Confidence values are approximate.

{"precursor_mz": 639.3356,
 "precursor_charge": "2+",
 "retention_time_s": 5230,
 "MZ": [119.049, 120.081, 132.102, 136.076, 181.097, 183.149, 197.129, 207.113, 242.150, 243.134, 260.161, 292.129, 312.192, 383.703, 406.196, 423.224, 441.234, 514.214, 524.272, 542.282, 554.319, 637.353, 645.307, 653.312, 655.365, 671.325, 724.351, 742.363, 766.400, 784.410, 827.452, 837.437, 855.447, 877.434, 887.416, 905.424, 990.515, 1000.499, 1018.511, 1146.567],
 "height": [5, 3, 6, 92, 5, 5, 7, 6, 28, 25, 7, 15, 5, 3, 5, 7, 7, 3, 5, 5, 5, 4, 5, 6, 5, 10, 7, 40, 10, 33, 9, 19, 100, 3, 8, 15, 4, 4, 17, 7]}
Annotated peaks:
| m/z | ion |
|---|---|
| 132.102 | y1 +L |
| 260.161 | y2 +Q |
| 423.224 | y3 +Y |
| 724.351 | y6 +TEA |
| 554.319 | b5 |
| 655.365 | b6 +T |
| 784.410 | b7 +E |
| 855.447 | b8 +A |
| 1018.511 | b9 +Y |
| 1146.567 | b10 +Q |
| 242.150 | y2-H2O |
| 243.134 | y2-NH3 |
| 406.196 | y3-NH3 |
| 637.353 | b6-H2O |
| 766.400 | b7-H2O |
| 837.437 | b8-H2O |
| 1000.499 | b9-H2O |
| 183.149 | a2 |
| 827.452 | a8 |
| 990.515 | a9 |
| 292.129 | int YQ |
| 312.192 | int PIT |
| 441.234 | int PITE |
| 542.282 | int PITET |
| 671.325 | int PITETE |
| 136.076 | imm Y |
Possible peptides:
  IPITETEAYQL (98%)
Calculated monoisotopic mass: 1276.6551 Da; Error: +1.2 ppm; Bond coverage: 6 of 10; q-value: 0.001; Neutral mass: 1276.657 Da; Residues the ladder does not order: I1-E5

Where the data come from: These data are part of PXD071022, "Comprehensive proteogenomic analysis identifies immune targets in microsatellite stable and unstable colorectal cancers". Sample species: Homo sapiens. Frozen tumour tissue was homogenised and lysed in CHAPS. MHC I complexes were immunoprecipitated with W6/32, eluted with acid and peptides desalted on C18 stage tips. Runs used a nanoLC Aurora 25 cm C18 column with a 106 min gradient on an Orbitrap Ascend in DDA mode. Experimental condition: material: primary tumor tissue (large intestine); clinical group: colorectal adenocarcinoma; extract: HLA class I peptides (W6/32 immunoprecipitation). The samples were not digested with a protease. Spectra from Orbitrap Ascend.